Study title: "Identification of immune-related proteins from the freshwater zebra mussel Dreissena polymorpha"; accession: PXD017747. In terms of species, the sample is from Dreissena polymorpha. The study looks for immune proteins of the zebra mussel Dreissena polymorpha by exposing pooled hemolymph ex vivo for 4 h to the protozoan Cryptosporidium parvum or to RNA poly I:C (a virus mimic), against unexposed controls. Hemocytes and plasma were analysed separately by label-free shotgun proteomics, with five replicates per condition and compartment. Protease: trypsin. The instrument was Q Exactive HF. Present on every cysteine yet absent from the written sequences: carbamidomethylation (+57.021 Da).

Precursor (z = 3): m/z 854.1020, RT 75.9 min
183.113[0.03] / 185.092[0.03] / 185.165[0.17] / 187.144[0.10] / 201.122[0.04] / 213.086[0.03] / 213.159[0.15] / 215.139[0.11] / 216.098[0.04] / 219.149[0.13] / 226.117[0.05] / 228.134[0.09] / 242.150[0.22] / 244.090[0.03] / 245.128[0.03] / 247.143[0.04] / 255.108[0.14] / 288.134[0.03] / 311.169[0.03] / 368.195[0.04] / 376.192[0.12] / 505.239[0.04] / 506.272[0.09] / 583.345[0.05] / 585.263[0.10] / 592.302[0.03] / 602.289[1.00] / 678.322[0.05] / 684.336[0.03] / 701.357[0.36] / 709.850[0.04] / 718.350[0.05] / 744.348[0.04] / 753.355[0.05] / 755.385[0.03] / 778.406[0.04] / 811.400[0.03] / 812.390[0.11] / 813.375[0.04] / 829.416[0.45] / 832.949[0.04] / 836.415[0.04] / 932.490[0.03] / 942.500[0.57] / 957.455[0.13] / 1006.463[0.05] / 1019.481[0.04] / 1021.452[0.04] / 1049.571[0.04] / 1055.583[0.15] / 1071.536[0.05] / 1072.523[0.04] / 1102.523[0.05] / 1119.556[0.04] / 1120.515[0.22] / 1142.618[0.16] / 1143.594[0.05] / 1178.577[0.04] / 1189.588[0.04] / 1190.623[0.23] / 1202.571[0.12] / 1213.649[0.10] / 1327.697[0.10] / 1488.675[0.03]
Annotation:
mz,ion
376.19,y3 +SNR
505.24,y4 +E
602.29,y5 +P
701.36,y6 +V
829.42,y7 +Q
942.50,y8 +I
1055.58,y9 +I
1142.62,y10 +S
1213.65,y11 +A
1327.70,y12 +N
213.16,b2 +VI
583.35,b5 +LQE
957.46,b9
1120.52,b10 +Y
585.26,y5-NH3
684.34,y6-NH3
811.40,y7-H2O
812.39,y7-NH3
1488.68,b14-NH3
185.17,a2
183.11,internal SI-H2O
201.12,internal SI
228.13,internal IN
242.15,internal LQ
Likeliest peptide: VILQEGDSDYINASIIQVPESNR [0.99]
Formula: C110H178N30O40; Precursor error: +1.0 ppm; From protein: protein-tyrosine-phosphatase (DPMN_179761, A0A9D4EEL6)